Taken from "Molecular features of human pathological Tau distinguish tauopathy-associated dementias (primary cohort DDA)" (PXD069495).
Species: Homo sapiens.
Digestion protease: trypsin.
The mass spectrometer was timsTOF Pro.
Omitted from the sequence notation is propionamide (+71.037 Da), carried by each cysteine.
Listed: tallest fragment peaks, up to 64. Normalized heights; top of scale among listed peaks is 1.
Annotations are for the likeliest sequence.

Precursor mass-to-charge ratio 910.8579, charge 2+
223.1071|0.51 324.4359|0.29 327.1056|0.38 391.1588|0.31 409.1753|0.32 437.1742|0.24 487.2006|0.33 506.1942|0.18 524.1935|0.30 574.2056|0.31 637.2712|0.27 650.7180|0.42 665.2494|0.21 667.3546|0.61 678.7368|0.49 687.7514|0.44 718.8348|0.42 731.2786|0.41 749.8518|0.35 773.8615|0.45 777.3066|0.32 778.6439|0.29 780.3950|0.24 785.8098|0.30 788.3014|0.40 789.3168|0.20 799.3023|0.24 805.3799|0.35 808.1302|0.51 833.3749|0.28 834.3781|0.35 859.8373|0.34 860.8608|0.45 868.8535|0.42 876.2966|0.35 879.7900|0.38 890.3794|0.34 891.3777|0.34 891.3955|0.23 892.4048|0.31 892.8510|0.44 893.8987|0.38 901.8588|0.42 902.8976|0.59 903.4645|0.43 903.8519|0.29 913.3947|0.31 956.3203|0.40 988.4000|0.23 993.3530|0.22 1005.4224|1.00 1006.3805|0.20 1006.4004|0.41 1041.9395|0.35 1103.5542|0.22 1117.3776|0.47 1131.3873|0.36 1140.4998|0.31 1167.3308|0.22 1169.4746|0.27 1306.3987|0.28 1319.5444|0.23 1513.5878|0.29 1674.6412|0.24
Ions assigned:
833.3749  y7
890.3794  y8
1005.4224  y9
1513.5878  y13
785.8098  y14++
409.1753  b4
524.1935  b5
1117.3776  b10
437.1742  y8-NH3++
988.4000  y9-NH3
777.3066  y14-NH3++
391.1588  b4-H2O
506.1942  b5-H2O
223.1071  a2
901.8588  parent-H2O++
891.3777  y8 isotope
Peptide call: SYGTDEYDGEGNEEQK (confident)
Chemical formula: C74H105N19O35 | Mass error: -0.4 ppm | Explained intensity: 26% | Cleavages seen: 8 of 15 | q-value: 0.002 | Neutral mass: 1819.701 Da | Specificity: one end was not made by the enzyme | Order taken from the database: S1-Y2, E6-Y7, G11-K16